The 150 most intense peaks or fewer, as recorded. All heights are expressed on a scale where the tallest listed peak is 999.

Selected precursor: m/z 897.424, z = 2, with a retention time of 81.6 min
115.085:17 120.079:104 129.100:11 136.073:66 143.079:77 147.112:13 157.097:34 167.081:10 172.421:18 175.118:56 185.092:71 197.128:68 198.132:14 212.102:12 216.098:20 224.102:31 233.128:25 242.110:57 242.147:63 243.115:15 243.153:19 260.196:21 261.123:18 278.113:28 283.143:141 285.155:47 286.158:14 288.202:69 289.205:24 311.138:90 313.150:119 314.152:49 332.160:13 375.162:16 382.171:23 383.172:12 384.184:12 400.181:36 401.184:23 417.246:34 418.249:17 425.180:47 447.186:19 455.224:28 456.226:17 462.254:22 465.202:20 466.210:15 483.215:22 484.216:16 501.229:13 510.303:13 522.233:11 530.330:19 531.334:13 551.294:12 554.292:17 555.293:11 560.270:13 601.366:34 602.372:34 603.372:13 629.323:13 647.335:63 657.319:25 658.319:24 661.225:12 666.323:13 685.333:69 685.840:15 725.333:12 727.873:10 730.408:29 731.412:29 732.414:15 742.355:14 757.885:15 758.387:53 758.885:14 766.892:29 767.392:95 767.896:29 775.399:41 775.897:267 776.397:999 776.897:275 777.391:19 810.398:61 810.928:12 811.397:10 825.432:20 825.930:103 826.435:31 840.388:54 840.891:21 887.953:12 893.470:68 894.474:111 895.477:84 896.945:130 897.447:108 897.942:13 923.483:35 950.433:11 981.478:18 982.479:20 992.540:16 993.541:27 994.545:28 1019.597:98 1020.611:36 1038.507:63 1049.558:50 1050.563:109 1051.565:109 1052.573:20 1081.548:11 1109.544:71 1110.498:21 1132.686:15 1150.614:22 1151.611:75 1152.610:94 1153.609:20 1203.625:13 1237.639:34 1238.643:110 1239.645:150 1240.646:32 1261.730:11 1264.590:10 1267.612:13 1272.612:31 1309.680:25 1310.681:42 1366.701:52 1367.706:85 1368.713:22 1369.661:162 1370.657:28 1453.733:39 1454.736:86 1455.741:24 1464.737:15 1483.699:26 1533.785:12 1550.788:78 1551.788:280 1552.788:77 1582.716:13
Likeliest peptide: FYNPYADLYGQSDLK
Conf.: confident
PTMs: none
Intensity explained: 16%
Bond coverage: 11 of 14
Neutral mass: 1792.833 Da
Residues whose order the peaks leave open: F1-Y2, G10-Q11, S12-D13
Identified fragments:
- y12, 1369.661
- a2, 283.143
- immonium F, 120.079
- b2, 311.138
- y10, 1109.544
- y12(2+), 685.333
- immonium Y, 136.073
- y6, 647.335
- y9, 1038.507
- y7, 810.398
- b3, 425.180
- y8, 923.483
- y11, 1272.612
- y12 isotope, 1370.657
- y13, 1483.699
- y4, 462.254
- y2, 260.196
- y12(2+) isotope, 685.840
- y13(2+), 742.355
- y6-H2O, 629.323
- y1, 147.112
- y1-H2O, 129.100
- b4, 522.233
- y7 isotope, 811.397
Probable second peptide in the scan: AAVPSGASTGVYEALELR, 2+, precursor 895.97. Ions: y1 175.118, b3 242.147, y2 288.202, y3 417.246, y4 530.330, b7 554.292, y5 601.366, y6 730.408, y7 893.470, y8 992.540, y9 1049.558, y10 1150.614, y11 1237.639

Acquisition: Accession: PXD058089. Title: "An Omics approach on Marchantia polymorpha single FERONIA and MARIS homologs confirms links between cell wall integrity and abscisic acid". Species of origin: Marchantia polymorpha. The sample: run type: fraction series; material: thallus with rhizoids; pooled conditions: Tak-1, Tak-2, Mpfer-1, Mpmri-1; extract: strong cation exchange fractionation; fraction: SCX fraction 7. The proteins underwent trypsin digestion. The spectra come from Q Exactive Plus, and fragmentation was by HCD.